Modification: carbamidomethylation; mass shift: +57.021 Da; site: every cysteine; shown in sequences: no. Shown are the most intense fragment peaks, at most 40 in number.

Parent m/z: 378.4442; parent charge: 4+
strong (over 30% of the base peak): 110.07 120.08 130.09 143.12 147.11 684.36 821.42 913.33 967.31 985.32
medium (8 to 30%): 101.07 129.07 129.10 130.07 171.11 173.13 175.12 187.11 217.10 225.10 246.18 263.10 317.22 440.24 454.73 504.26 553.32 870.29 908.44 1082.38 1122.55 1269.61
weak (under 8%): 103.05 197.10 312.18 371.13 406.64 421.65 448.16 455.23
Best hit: AGIFDVSHMLQHR
Reliability: confident, 99%
Alternatives: none close
Modifications: none
Error: -2.2 ppm
Matched intensity: 57%
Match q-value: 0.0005
Protein match: Aminomethyltransferase (DASC09_028200, A0AAV5QMD1)
Protein positions: 48-60
Order taken from the database: A1-G2
Assignments: 175.12: y1+ +R, 312.18: y2+ +H, 440.24: y3+ +Q, 553.32: y4+ +L, 684.36: y5+ +M, 821.42: y6+ +H, 908.44: y7+ +S, 454.73: y7++, 504.26: y8++ +V, 1122.55: y9+ +D, 1269.61: y10+ +F, 129.07: b2+ +AG, 101.07: a2+, 143.12: internal-GI-CO, 171.11: internal-GI, 187.11: internal-VS, 197.10: internal-SH-CO, 225.10: internal-SH, 263.10: internal-FD, 110.07: imm H, 120.08: imm F

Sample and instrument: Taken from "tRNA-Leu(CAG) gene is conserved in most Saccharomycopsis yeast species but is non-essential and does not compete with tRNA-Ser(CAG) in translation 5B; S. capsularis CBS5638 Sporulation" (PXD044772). The origin of the sample is Saccharomycopsis capsularis. The proteins had been digested by trypsin. The instrument used was Q Exactive. Fragment peaks have been charge-reduced to 1+ wherever their charge could be determined.